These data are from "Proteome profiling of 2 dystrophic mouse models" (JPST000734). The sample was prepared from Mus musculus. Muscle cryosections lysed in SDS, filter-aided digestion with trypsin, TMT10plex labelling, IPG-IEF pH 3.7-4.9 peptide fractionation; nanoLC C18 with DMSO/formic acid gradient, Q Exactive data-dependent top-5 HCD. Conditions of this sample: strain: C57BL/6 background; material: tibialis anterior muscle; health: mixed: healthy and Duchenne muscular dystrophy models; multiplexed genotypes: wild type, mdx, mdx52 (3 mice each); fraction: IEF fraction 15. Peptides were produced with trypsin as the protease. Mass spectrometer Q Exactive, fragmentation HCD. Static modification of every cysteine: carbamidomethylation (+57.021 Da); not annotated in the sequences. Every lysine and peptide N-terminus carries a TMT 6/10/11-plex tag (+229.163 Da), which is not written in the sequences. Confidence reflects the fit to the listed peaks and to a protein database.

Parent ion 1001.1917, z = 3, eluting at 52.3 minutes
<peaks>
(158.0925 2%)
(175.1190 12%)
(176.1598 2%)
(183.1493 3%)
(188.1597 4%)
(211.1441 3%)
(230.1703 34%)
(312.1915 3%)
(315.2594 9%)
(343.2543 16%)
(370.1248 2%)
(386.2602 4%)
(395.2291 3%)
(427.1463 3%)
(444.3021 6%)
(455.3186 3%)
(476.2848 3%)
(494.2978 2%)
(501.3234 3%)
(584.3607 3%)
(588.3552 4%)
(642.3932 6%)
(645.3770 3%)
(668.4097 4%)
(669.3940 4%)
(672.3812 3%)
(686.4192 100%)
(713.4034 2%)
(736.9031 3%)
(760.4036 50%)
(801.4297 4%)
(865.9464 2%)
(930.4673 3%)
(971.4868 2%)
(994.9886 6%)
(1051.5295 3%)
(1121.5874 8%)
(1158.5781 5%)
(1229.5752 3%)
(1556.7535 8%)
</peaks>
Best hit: LTGSGDPKEEEEEELVDPLTTVR (prob. 0.99)
Mods: only the fixed ones
Formula: C123[13C]8H215N29[15N]2O48
Calculated mass: 3000.5545 Da
Share of listed intensity explained: 89%
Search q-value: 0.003
From protein: Cytochrome b-c1 complex subunit 6, mitochondrial (Uqcrh, P99028)
Observed mass: 3000.553 Da
Specificity: one end was not made by the enzyme
Residues whose order the peaks leave open: P7-E9, V16-D17, P18-L19, T20-V22
Fragment annotation: 158.09: y1-NH3; 175.12: y1; 183.15: int(PL-CO); 211.14: int(PL); 230.17: cleaved tag; 312.19: int(PLT); 315.26: a1; 343.25: b1; 444.30: b2; 455.32: int(PK); 476.28: y4; 501.32: b3; 584.36: int(PKE); 588.36: b4; 645.38: b5; 668.41: y6-H2O; 669.39: y6-NH3; 672.38: b9(2+); 686.42: y6; 713.40: int(PKEE); 736.90: b10(2+); 760.40: b6; 801.43: b11(2+); 865.95: b12(2+); 930.47: b13(2+); 971.49: int(PKEEEE); 994.99: b14(2+); 1051.53: b15(2+); 1121.59: y17(2+); 1158.58: b17(2+)